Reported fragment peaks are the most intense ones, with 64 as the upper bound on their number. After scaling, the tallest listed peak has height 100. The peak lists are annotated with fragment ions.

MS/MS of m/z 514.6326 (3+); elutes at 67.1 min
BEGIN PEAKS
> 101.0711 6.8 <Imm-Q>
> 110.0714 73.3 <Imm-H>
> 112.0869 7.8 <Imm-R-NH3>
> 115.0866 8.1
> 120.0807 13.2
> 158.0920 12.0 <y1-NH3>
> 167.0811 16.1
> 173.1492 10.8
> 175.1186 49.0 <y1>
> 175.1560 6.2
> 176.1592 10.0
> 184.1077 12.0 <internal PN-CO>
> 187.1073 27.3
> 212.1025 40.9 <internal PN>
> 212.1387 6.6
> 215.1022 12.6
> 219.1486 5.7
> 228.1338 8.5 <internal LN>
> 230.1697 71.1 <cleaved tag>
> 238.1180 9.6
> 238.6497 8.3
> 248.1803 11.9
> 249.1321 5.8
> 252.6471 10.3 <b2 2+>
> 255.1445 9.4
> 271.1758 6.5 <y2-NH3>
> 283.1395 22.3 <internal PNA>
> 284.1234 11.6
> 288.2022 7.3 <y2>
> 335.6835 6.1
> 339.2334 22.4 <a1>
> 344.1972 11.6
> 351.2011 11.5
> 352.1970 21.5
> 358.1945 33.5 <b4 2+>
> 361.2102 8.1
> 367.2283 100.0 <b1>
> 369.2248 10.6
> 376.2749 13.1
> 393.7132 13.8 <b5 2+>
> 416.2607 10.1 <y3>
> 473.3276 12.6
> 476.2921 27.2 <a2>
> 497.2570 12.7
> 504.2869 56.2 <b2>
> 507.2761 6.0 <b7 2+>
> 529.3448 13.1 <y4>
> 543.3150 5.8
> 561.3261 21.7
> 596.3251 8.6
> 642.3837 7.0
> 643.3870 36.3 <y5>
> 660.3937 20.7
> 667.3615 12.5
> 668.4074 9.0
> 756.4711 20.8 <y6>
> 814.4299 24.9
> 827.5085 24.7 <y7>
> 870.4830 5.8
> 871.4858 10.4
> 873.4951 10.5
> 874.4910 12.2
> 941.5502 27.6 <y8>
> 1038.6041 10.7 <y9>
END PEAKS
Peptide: [+229.1629]-HHPNALNLQLR
P(correct): 99%
Modifications: a TMT 6/10/11-plex tag on the N-terminus | Calculated mass: 1540.8789 Da | Matched intensity: 63% | Bond coverage: 10 of 10 | Protein: Anaphase-promoting complex subunit 1 (Anapc1, P53995) | Protein positions: 30-40 | Species: Mus musculus | Measured neutral mass: 1540.876 Da | Order not fixed by the main ion series: none

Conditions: Taxonomy: Mus musculus. Recorded for this sample: material: primary lung fibroblasts; tmt channels: control, hypoosmotic, hyperosmotic, low temperature, high temperature (duplicates) mixed in one run. Protein cleavage by trypsin. The fragmentation method was HCD, and the measurements were made on Q Exactive.